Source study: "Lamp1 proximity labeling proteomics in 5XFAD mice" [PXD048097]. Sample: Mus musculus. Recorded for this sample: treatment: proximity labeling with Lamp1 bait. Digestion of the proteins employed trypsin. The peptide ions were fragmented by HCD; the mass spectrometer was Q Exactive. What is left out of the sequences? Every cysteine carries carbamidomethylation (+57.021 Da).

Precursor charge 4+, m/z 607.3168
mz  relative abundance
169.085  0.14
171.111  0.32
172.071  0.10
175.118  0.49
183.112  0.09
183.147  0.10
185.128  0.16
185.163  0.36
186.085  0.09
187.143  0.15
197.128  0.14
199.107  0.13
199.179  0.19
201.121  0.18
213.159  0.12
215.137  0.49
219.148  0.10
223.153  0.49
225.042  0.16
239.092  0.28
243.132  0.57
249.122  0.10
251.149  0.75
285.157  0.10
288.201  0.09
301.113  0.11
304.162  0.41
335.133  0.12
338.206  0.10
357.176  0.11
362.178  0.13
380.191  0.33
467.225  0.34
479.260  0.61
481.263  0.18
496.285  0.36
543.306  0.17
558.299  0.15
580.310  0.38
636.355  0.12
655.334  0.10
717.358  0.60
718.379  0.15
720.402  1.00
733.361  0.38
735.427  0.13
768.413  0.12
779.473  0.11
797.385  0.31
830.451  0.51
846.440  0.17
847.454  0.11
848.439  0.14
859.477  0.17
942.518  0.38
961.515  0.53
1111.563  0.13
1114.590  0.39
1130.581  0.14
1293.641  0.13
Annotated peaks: 171.111 LG internal; 172.071 GN internal; 175.118 y(1); 215.137 IE-CO internal; 223.153 a(2); 243.132 IE internal; 251.149 b(2); 285.157 GNI internal; 301.113 GDQ internal; 304.162 y(2); 335.133 YGN internal; 357.176 EVQ internal; 362.178 b(3)-H2O; 380.191 b(3); 467.225 y(3); 479.260 b(4); 558.299 b(10)-H2O²⁺; 580.310 y(4); 720.402 b(6); 733.361 y(5); 797.385 y(13)²⁺; 846.440 y(6); 847.454 b(15)²⁺; 942.518 y(7)-NH3; 1130.581 y(9); 1293.641 y(10)
Best candidate: HIEVQILGDQYGNILH[Oxidation]LYER
Estimated confidence: 60%